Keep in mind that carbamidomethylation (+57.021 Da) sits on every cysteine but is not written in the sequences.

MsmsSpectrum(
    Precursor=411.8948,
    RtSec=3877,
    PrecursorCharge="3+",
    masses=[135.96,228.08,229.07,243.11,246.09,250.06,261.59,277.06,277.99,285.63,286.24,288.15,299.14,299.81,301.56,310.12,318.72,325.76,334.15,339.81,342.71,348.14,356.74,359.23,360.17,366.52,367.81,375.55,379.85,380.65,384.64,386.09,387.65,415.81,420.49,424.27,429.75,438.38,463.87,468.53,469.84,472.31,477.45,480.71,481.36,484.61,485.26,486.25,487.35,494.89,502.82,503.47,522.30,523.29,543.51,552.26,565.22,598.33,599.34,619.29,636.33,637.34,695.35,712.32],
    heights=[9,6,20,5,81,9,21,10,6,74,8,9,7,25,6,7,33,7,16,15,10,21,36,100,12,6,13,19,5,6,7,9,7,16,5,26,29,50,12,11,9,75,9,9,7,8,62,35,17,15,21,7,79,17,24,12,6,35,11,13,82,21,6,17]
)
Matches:
#1 DNRVINYLAR, probability 0.99
Chemical formula: C53H88N18O16
Calculated monoisotopic mass: 1232.6626 Da
Cleavages seen: 7 of 9
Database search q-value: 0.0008
Protein match: Endoplasmic reticulum chaperone BiP (bip1, P36604)
Species: Schizosaccharomyces pombe
Precursor neutral mass: 1232.663 Da
Order taken from the database: D1-N2, A9-R10
Interpreted peaks: {"359.23": "y3+", "636.33": "y5+", "246.09": "y2+", "522.30": "y4+", "485.26": "b4+", "438.38": "b7++", "356.74": "b6++", "598.33": "b5+", "318.72": "y5++", "299.81": "b5++", "502.82": "y8++", "637.34": "y5+ M+1", "229.07": "y2-NH3+", "375.55": "y6++", "712.32": "b6+", "523.29": "y4+ M+1", "494.89": "b8++", "619.29": "y5-NH3+", "360.17": "y3+ M+1", "599.34": "b5+ M+1", "386.09": "b3+", "135.96": "imm. Y", "695.35": "b6-NH3+", "228.08": "y2-H2O+", "243.11": "b4++"}

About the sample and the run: Derived from Schizosaccharomyces pombe OY26. Protease for the digest: Asp-N. Instrument = LTQ Orbitrap Elite; fragmentation = CID. Fragments were measured at unit resolution, so match them within 0.5 m/z.